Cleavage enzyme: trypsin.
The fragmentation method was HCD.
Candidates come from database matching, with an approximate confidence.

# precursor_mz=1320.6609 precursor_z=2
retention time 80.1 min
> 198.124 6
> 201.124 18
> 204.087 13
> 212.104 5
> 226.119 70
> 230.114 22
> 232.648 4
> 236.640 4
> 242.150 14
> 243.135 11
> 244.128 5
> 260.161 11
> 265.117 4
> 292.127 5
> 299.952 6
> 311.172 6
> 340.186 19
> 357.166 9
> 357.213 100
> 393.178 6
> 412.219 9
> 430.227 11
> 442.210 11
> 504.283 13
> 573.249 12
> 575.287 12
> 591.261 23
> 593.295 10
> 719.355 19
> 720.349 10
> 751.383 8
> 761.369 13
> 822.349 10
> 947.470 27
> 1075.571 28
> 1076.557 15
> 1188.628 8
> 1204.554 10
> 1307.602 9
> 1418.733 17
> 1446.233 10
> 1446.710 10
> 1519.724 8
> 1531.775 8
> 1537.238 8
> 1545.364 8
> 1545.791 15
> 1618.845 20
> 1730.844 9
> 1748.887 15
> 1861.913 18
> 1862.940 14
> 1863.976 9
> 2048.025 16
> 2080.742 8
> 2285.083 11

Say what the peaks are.
260.161 y2 +QL; 357.213 y3 +P; 504.283 y4 +F; 947.470 y8; 1075.571 y9 +K; 1188.628 y10 +L; 1418.733 y12 +TE; 1618.845 y14 +SL; 1861.913 y16 +NE; 2048.025 y17 +W; 201.124 b2 +TV; 430.227 b4 +TQ; 593.295 b5 +Y; 242.150 y2-H2O; 243.135 y2-NH3; 340.186 y3-NH3; 1730.844 y15-NH3; 412.219 b4-H2O; 575.287 b5-H2O; 761.369 b6-H2O; 1204.554 b10-H2O; 198.124 int PQ-CO; 212.104 int TQ-H2O; 226.119 int PQ; 230.114 int TQ; 292.127 int QY; 393.178 int TQY; 591.261 int PQMSF

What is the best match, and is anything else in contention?
TVTQYWNESLTELKPQMSFPQL
Conf.: 0.99

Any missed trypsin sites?
Zero.

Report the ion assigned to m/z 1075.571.
The ion observed at m/z 1075.571 is y9. It represents the last 9 residues (KPQMSFPQL), charge 1+.